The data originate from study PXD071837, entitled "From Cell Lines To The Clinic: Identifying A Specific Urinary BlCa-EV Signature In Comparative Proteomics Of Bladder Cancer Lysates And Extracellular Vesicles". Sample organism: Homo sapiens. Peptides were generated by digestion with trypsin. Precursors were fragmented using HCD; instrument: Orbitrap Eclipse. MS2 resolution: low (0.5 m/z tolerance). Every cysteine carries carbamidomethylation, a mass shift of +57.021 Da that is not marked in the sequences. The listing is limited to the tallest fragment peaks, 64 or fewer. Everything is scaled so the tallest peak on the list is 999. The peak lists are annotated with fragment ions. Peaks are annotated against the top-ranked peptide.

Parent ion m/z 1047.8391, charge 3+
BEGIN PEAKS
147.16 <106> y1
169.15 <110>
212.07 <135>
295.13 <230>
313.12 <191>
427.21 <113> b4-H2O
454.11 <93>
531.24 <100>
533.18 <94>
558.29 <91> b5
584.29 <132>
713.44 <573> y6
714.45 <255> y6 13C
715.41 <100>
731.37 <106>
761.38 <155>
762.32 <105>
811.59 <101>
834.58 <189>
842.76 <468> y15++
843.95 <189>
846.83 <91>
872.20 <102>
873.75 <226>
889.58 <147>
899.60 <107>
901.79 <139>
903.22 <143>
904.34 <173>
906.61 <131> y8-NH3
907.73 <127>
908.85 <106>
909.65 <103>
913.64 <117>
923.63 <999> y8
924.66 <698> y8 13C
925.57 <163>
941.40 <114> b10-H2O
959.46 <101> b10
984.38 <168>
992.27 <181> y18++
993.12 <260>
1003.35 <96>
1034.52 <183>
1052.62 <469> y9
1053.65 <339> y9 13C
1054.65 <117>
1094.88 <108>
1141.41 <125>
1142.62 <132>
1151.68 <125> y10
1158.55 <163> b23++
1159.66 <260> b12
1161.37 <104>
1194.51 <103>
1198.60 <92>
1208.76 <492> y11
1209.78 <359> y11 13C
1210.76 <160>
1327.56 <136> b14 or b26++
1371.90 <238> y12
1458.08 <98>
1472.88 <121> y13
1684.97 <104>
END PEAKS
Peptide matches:
* EEEGLAN[+0.9840]GSAAEPAMPNTYGVEPLPQEVLK, likely
Measured neutral mass: 3140.495 Da